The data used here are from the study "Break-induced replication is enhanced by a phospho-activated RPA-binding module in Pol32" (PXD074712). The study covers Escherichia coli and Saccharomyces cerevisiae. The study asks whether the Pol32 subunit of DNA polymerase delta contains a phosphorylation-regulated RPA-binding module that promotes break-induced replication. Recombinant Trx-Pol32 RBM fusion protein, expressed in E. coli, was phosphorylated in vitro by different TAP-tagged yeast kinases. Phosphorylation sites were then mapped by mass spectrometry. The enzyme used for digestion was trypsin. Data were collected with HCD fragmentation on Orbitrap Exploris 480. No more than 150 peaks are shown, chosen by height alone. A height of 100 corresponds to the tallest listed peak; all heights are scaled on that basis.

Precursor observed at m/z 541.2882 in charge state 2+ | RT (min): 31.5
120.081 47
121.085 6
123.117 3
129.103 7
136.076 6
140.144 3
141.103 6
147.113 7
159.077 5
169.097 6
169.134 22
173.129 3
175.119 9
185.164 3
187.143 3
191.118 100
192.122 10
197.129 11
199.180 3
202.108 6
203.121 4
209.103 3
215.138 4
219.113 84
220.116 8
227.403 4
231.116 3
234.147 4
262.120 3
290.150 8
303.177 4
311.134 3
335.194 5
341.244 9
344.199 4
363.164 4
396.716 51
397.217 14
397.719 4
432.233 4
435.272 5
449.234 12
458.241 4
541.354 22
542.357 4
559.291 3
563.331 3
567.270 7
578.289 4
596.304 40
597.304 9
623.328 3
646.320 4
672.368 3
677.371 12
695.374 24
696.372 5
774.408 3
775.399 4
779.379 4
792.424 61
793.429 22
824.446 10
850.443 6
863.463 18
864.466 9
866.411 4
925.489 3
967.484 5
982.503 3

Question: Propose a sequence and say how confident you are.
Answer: AFAPVFNTSK
Probability correct: 99%

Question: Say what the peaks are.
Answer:
147.113: y1
234.147: y2
335.194: y3
449.234: y4
596.304: y5
695.374: y6
792.424: y7
396.716: y7^2+
863.463: y8
432.233: y8^2+
219.113: b2
290.150: b3
129.103: y1-18
578.289: y5-18
774.408: y7-18
775.399: y7-17
191.118: a2
141.103: int. AP-28
169.097: int. AP
169.134: int. PV-28
197.129: int. PV
262.120: int. FN
344.199: int. PVF
363.164: int. FNT
458.241: int. PVFN
559.291: int. PVFNT
646.320: int. PVFNTS
120.081: Imm-F
121.085: Imm-F isotope
192.122: a2 isotope
220.116: b2 isotope
397.217: y7^2+ isotope
397.719: y7^2+ 2nd isotope
597.304: y5 isotope
696.372: y6 isotope
793.429: y7 isotope
864.466: y8 isotope